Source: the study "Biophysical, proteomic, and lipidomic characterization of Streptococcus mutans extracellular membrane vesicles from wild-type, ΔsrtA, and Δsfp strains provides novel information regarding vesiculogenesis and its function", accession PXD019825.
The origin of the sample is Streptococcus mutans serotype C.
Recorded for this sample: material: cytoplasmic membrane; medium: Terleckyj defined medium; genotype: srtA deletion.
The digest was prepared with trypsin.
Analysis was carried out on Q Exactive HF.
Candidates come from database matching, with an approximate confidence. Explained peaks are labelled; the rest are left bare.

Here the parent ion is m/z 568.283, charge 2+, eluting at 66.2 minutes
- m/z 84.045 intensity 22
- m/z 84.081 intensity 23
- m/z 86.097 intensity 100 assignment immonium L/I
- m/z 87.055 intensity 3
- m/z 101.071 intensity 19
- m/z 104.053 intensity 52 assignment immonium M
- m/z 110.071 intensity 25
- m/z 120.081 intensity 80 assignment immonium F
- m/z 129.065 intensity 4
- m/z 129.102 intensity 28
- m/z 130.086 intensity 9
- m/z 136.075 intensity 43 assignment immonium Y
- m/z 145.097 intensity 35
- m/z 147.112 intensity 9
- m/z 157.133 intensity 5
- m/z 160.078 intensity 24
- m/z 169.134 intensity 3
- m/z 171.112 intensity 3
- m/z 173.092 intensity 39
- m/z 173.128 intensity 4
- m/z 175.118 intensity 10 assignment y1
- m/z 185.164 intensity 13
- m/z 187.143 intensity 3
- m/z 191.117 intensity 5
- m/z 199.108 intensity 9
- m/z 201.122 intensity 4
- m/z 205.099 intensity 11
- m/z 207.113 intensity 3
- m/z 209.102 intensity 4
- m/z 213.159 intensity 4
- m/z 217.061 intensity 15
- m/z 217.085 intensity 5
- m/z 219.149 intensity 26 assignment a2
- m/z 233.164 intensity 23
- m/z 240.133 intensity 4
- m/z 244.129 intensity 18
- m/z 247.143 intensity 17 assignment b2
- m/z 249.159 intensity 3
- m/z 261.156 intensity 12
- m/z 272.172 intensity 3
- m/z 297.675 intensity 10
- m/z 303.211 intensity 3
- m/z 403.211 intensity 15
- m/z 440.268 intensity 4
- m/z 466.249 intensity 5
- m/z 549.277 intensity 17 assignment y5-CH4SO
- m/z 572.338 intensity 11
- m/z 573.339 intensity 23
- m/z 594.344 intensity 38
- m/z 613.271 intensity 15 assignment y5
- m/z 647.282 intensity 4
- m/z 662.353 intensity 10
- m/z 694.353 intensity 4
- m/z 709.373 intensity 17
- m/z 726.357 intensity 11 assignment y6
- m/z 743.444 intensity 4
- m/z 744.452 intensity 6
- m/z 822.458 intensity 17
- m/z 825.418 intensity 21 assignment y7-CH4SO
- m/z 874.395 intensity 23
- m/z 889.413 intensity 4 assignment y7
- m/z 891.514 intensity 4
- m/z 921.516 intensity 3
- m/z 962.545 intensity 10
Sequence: VFYIGSM[+15.9949]FR
Confidence: strong
PTMs: oxidation on M7
Chemical formula: C54H78N12O13S
Calculated monoisotopic mass: 1134.5532 Da
Bonds covered: 4 of 8
Observed mass: 1134.551 Da